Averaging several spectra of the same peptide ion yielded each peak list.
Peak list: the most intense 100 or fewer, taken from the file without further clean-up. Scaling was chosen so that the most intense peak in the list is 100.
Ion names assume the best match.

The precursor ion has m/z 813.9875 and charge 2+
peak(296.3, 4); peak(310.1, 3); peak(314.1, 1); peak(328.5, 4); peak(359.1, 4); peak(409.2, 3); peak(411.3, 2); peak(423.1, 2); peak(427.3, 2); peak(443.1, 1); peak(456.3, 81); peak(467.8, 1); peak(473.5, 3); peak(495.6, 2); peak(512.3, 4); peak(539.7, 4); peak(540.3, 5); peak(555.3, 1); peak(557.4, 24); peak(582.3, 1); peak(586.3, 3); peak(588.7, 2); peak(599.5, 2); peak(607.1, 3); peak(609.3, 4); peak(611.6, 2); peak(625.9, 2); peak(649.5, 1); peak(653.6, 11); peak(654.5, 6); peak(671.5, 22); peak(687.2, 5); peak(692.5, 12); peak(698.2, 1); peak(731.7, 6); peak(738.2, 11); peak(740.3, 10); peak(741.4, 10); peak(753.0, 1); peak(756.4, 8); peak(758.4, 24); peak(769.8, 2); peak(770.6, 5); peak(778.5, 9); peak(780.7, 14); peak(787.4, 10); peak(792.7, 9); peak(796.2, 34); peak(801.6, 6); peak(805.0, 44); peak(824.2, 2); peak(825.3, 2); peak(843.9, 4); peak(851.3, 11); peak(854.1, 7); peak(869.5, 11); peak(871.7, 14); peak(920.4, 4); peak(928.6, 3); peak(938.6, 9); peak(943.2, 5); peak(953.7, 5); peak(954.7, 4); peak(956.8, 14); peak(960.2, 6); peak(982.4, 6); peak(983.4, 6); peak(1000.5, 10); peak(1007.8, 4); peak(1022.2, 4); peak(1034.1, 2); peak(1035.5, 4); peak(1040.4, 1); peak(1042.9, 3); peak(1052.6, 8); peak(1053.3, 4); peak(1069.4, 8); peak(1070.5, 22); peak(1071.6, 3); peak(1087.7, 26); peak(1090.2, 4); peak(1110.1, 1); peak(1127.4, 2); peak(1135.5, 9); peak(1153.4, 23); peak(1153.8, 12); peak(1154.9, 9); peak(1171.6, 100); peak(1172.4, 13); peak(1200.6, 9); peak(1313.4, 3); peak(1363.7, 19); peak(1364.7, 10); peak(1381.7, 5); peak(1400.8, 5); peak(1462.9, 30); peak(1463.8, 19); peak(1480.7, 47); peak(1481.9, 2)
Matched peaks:
b(11)	1171.6
y(4)	456.3
b(14)	1480.7
p-18^2	805.0
b(14)-18	1462.9
y(10)	1087.7
y(7)	758.4
y(5)	557.4
y(6)	671.5
b(10)	1070.5
b(13)-18	1363.7
y(8)	871.7
b(11) M+1	1172.4
b(8)	869.5
y(9)	1000.5
b(9)-18	938.6
y(11)	1200.6
b(7)	756.4
b(10)-18	1052.6
y(9)-18	982.4
y(13)	1400.8
b(13)	1381.7
b(3)-18	296.3
b(6)-18	609.3
a(5)	512.3
y(3)	359.1
b(4)-18	409.2
b(10) M+1	1071.6
a(9)	928.6
b(4)	427.3
Peptide matches:
1. LLSLLSELSNTPIVK, probability 0.99
Mods: none
Protein: NuA4 acetyltransferase complex subunit Tra2 (tra2, Q10064)
Taxon: Schizosaccharomyces pombe
Order not shown by the fragments: S3-L4

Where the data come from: The sample was sourced from Schizosaccharomyces pombe. Frag. method: CID. MS2 resolution: low (0.5 m/z tolerance).